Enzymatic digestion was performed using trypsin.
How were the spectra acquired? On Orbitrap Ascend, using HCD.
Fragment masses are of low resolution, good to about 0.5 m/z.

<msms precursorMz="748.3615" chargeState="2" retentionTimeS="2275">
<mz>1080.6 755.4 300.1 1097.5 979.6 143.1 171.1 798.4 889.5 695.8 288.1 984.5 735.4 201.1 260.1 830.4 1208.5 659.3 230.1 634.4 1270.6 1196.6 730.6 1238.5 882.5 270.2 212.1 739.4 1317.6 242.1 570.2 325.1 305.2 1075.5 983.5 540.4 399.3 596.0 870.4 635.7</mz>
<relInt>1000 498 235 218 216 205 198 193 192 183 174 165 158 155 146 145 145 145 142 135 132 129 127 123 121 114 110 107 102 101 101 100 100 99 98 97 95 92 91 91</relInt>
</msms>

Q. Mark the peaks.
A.
143.1 a2
171.1 b2
300.1 b3
399.3 b4
540.4 y9-18(2+)
739.4 parent-18(2+)
755.4 y6
870.4 y7
984.5 y8
1080.6 y9-17
1097.5 y9
1196.6 y10

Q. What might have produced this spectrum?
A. VAEVLNDPENMEK[Label:13C(6)15N(2)]
How sure: firm
Close rivals: none close

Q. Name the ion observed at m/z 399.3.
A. Peak m/z 399.3 -> b4: the first 4 residues (VAEV), charge 1+.

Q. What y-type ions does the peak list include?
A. y6, y7, y8, y9 and y10.

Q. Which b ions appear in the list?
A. b2, b3 and b4.

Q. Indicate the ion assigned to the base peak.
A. The peak at m/z 1080.6 is the ion y9-17, which here means the last 9 residues (LNDPENMEK), charge 1+ after loss of ammonia.